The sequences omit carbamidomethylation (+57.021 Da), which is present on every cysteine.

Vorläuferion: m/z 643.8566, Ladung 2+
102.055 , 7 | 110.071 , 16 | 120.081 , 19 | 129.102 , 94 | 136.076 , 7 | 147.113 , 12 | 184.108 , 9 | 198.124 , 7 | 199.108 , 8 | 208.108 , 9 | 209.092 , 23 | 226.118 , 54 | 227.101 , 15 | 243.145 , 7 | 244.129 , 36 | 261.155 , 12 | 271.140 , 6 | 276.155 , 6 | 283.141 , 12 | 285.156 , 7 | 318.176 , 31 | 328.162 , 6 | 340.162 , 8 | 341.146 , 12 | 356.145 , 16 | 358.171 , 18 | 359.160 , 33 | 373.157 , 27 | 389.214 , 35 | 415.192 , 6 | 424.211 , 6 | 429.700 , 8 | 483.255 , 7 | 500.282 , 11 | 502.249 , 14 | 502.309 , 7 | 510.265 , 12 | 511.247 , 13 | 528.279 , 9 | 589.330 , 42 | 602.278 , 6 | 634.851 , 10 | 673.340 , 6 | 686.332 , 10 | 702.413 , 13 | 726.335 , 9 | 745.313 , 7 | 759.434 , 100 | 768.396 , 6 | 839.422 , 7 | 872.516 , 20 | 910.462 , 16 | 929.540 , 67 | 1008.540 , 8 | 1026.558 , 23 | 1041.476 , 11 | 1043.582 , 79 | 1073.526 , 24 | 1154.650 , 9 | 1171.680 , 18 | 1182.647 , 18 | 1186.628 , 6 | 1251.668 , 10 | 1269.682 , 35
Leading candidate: DKNGLGLSLAGNK
Certainty: secure
Modifications: none | Chemical formula: C54H95N17O19 | Calculated monoisotopic mass: 1285.6990 Da | Mass error: -0.3 ppm | Share of listed intensity explained: 65% | Bonds covered: 11 of 12 | Stretches of unproven order: S8-L9
What each peak is: {"147.113": "y1+", "261.155": "y2+", "318.176": "y3+", "389.214": "y4+", "589.330": "y6+", "702.413": "y7+", "759.434": "y8+", "872.516": "y9+", "929.540": "y10+", "1043.582": "y11+", "1171.680": "y12+", "244.129": "b2+", "358.171": "b3+", "415.192": "b4+", "528.279": "b5+", "1026.558": "b11+", "129.102": "y1-H2O+", "243.145": "y2-H2O+", "1154.650": "y12-NH3+", "226.118": "b2-H2O+", "227.101": "b2-NH3+", "340.162": "b3-H2O+", "341.146": "b3-NH3+", "510.265": "b5-H2O+", "511.247": "b5-NH3+", "1008.540": "b11-H2O+", "500.282": "a5+", "634.851": "parent-H2O++", "285.156": "int(NGL)"}

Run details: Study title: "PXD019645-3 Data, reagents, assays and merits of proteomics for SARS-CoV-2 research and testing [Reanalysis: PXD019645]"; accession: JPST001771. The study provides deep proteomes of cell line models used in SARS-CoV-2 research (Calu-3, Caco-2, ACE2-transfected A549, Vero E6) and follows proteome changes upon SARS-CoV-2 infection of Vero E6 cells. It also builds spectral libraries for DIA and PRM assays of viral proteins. Sample conditions: material: cells. Protein cleavage by trypsin. The peptides were measured on Orbitrap Fusion Lumos.